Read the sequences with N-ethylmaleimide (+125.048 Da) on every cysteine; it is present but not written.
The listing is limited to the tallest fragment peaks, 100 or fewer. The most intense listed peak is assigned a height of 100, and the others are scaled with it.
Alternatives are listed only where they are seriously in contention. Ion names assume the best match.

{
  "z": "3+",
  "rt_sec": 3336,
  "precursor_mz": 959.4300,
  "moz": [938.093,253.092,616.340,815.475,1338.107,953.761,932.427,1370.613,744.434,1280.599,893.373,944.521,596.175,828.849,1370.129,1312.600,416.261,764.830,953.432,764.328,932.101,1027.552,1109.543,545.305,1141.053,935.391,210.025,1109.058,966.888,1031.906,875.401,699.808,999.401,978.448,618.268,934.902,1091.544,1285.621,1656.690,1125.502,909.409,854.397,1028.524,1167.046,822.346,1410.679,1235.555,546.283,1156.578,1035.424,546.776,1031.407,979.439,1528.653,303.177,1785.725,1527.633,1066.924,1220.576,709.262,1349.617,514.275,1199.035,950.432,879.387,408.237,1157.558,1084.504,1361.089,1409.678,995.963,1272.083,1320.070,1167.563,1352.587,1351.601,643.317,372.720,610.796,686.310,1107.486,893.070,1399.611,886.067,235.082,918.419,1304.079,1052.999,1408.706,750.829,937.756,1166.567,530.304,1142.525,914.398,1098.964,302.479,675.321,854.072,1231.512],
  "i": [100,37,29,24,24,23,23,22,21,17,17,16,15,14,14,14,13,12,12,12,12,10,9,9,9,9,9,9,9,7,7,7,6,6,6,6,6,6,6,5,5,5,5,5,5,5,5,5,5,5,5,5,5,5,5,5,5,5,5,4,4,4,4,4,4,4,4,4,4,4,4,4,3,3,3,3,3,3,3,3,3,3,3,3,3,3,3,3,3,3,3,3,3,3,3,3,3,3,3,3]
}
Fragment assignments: y2 303.177; y3 416.261; y4 545.305; y5 616.340; y6 744.434; y6++ 372.720; y7 815.475; y7++ 408.237; y8 944.521; y9 1091.544; y9++ 546.283; y10 1220.576; y10++ 610.796; y11 1349.617; y11++ 675.321; y17++ 1084.504; y18++ 1141.053; y20++ 1312.600; y20+++ 875.401; y21++ 1370.129; b2 253.092; b4 596.175; b5 709.262; b6 822.346; b7 978.448; b8 1107.486; b9 1235.555; b9++ 618.268; b10++ 699.808; b11 1527.633; b11++ 764.328; b12 1656.690; b12++ 828.849; b13 1785.725; b13++ 893.373; b14++ 966.888; b15++ 1031.407; b16++ 1066.924; b21++ 1351.601; y9-CH4SO 1027.552; y9-CH4SO++ 514.275; y11-CH4SO++ 643.317; y18-CH4SO++ 1109.058; y20-CH4SO++ 1280.599; y20-NH3++ 1304.079; y21-CH4SO++ 1338.107; y21-H2O++ 1361.089; b2-H2O 235.082; parent-CH4SO+++ 938.093; parent-H2O+++ 953.432; parent-NH3+++ 953.761; b11++ isotope 764.830; b15++ isotope 1031.906
Assignment: HDCDLLREQYEEEM(ox)EAKAELQR - 99%
PTMs: oxidation on M14
Precursor error: -2.5 ppm
Share of listed intensity explained: 71%
Cleavages seen: 20 of 21
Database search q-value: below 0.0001

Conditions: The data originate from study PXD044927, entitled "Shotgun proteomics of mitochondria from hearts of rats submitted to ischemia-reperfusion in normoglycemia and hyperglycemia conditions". The sample comes from Rattus norvegicus. The sample: material: cardiac mitochondria; treatment: ex vivo ischemia-reperfusion; medium: hyperglycemic Krebs-Henseleit buffer. The protein sample was treated with trypsin for digestion. Data acquired on Q Exactive HF.